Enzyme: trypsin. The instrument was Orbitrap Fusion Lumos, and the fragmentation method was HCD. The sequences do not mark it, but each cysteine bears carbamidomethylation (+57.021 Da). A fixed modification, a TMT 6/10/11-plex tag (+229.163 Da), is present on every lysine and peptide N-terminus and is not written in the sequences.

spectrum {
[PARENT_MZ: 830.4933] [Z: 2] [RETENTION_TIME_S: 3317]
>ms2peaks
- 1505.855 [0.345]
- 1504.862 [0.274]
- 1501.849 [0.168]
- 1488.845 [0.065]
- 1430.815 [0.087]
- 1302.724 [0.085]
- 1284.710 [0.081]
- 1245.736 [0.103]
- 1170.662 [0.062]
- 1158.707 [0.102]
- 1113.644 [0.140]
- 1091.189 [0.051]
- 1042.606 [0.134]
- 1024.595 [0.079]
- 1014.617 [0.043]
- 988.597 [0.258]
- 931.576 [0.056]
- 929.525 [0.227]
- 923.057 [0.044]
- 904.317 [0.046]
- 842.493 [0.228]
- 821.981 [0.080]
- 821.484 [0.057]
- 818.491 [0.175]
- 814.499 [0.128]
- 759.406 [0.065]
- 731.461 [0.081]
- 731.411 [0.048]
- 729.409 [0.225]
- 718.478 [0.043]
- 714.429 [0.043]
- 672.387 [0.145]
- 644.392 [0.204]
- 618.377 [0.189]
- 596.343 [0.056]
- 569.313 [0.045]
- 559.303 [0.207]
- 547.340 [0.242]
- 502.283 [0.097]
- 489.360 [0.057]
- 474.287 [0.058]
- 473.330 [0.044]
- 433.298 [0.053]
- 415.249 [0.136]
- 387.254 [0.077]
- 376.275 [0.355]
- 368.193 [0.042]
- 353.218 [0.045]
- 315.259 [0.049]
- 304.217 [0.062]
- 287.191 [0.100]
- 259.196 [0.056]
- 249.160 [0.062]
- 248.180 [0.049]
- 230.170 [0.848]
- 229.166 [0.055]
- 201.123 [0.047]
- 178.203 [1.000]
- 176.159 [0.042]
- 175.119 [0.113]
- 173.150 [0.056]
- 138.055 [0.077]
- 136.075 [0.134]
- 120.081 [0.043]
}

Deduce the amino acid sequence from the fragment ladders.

The precursor is at m/z 830.4933, its charge is 2+, and its neutral mass is 1658.972 Da.

y fragments, read from the C-terminus, starting with one water and one proton (19.018):
y1 376.275: +357.257 = K(+229.16)
y3 547.340: +171.065 = a gap that could be G + N
y4 618.377: +71.037 = A
y5 731.461: +113.084 = L/I
y6 818.491: +87.030 = S
y7 931.576: +113.085 = L/I
y8 988.597: +57.021 = G
y10 1158.707: +170.110 = a gap that could be A + V, or G + L/I
y11 1245.736: +87.029 = S
From the end of the y ladder to the whole peptide (MH+): 414.24 = a gap that could be A + N, or G + Q, after taking off the terminal +229.16

Reading the b ions from the N-terminus, with a proton (1.007) as the start:
b1 287.191: +286.184 = G with the terminal +229.16
b2 415.249: +128.058 = Q
b3 502.283: +87.034 = S
b4 559.303: +57.020 = G
b5 672.387: +113.084 = L/I
b6 729.409: +57.022 = G
b7 842.493: +113.084 = L/I
b8 929.525: +87.032 = S
b9 1042.606: +113.081 = L/I
b10 1113.644: +71.038 = A
b11 1170.662: +57.018 = G
b12 1284.710: +114.048 = N
Subtracting water and the last b ion from MH+: 357.26 = K(+229.16)

matched_peptide = GQSGLGLSLAGNK; calculated_mass = 1658.972 Da. The masses do not tell L from I, so that choice is not read from the ladders.

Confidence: 0.99
Fragment annotation:
m/z 230.17: whole tag
m/z 376.28: y1
m/z 988.60: y8
m/z 547.34: y3
m/z 842.49: b7
m/z 929.53: b8
m/z 729.41: b6
m/z 559.30: b4
m/z 644.39: a5
m/z 618.38: y4
m/z 818.49: y6
m/z 672.39: b5
m/z 1113.64: b10
m/z 415.25: b2
m/z 1042.61: b9
m/z 814.50: a7
m/z 1245.74: y11
m/z 1158.71: y10
m/z 287.19: b1
m/z 502.28: b3
m/z 731.46: y5
m/z 1284.71: b12
m/z 821.98: prec-NH3++
m/z 1024.60: b9-H2O
m/z 387.25: a2
m/z 1170.66: b11
m/z 474.29: a3
m/z 821.48: prec-H2O++
m/z 931.58: y7
m/z 259.20: a1
m/z 201.12: int. LS
m/z 714.43: y5-NH3
m/z 1014.62: a9